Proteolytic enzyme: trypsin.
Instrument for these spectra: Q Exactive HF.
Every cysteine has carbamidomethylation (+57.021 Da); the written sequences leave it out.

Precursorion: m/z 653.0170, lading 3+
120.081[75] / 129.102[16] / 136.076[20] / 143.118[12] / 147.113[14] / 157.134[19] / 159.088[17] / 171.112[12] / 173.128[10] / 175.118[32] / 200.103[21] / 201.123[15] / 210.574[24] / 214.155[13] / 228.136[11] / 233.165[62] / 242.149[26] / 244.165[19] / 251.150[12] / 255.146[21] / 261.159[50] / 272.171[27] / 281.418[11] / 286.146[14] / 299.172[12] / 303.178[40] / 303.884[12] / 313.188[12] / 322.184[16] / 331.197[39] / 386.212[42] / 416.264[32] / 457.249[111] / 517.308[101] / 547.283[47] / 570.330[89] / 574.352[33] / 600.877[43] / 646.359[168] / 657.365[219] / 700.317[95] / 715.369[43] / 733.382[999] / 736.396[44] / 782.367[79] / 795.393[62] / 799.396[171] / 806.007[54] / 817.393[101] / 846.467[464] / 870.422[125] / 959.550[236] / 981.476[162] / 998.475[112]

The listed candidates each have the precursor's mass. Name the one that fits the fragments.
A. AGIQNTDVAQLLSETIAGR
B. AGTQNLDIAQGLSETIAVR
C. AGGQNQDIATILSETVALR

Answer: A (AGIQNTDVAQLLSETIAGR). b and y ion matches: 13 for A, 2 for B and 1 for C.

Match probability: 99%
Ions assigned: {"y_7": 733.382, "y_8": 846.467, "y_9": 959.550, "b_8": 799.396, "y_6": 646.359, "b_10-NH3": 981.476, "b_9": 870.422, "b_10": 998.475, "y_5": 517.308, "b_7": 700.317, "b_8-NH3": 782.367, "y_7-H2O": 715.369, "y_3": 303.178, "y_1": 175.118, "y_4": 416.264, "b_3": 242.149, "internal AQ": 200.103, "internal LS": 201.123, "y_3-NH3": 286.146, "a_3": 214.155, "internal GI": 171.112, "internal GI-CO": 143.118, "internal GIQ": 299.172, "internal AQL": 313.188, "internal LS-CO": 173.128}